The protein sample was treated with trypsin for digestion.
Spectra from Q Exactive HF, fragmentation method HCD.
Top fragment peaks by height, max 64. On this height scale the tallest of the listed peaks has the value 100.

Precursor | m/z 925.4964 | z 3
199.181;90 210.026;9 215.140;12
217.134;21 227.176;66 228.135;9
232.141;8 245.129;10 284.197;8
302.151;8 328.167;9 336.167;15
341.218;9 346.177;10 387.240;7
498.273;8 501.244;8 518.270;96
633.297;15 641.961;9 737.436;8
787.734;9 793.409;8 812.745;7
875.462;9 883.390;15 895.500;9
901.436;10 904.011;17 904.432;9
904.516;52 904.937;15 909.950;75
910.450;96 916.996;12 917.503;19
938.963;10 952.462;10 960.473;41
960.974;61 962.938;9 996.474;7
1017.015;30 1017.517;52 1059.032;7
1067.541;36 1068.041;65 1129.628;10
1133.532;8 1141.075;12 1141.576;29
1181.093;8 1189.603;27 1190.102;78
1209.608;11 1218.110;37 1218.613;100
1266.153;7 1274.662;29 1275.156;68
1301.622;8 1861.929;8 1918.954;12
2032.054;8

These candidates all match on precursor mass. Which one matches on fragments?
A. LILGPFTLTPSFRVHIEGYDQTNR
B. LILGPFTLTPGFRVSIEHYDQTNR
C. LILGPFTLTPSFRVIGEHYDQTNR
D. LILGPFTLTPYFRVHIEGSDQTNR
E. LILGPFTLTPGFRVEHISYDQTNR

Final answer: E, LILGPFTLTPGFRVEHISYDQTNR.

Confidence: 99%
Peak identities: y21++ iso1 1218.613 | y4 518.270 | y15++ iso1 910.450 | a2 199.181 | y15++ 909.950 | y22++ iso1 1275.156 | b2 227.176 | y18++ iso1 1068.041 | y16++ iso1 960.974 | y17++ iso1 1017.517 | y16++ 960.473 | y21++ 1218.110 | y18++ 1067.541 | y17++ 1017.015 | y19++ iso1 1141.576 | y22++ 1274.662 | y20++ 1189.603 | internal-PF-CO 217.134 | y5 633.297 | y7 883.390 | internal-TL 215.140 | y19++ 1141.075 | y21-NH3++ 1209.608 | internal-PFT 346.177 | y15-NH3++ 901.436 | internal-PF 245.129 | internal-PFT-H2O 328.167 | internal-GPF 302.151 | internal-ILG 284.197 | y9 1133.532 | y20-NH3++ 1181.093 | y4-NH3 501.244 | y8 996.474 | y18-NH3++ 1059.032